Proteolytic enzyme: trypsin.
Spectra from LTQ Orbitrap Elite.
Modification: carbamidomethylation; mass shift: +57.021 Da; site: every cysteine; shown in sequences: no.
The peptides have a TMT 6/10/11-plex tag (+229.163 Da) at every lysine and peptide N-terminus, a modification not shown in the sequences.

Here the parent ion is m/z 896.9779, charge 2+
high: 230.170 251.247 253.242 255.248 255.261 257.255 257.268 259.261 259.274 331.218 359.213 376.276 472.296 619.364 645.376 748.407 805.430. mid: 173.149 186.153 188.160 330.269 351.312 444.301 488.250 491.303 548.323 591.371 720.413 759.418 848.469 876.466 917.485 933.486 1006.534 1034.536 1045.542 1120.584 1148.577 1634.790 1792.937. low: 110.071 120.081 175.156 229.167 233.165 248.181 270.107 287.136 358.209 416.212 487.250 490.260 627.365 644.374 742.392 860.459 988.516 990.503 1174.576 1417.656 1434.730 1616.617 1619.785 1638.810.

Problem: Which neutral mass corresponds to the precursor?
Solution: Evaluating 2 × (m/z − 1.00728) gives 1791.941 Da.

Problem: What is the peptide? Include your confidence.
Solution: ELFEGAGTNPGDK
Reliability: 99%

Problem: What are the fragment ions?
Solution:
m/z 120.081: immonium F
m/z 230.170: cleaved tag
m/z 270.107: internal PGD
m/z 287.136: internal GAGT
m/z 331.218: a1
m/z 359.213: b1
m/z 376.276: y1
m/z 444.301: a2
m/z 472.296: b2
m/z 491.303: y2
m/z 548.323: y3
m/z 591.371: a3
m/z 619.364: b3
m/z 627.365: y4-H2O
m/z 645.376: y4
m/z 720.413: a4
m/z 742.392: y5-NH3
m/z 748.407: b4
m/z 759.418: y5
m/z 805.430: b5
m/z 848.469: a6
m/z 860.459: y6
m/z 876.466: b6
m/z 917.485: y7
m/z 933.486: b7
m/z 988.516: y8
m/z 1006.534: a8
m/z 1034.536: b8
m/z 1045.542: y9
m/z 1120.584: a9
m/z 1148.577: b9
m/z 1434.730: y12
m/z 1792.937: precursor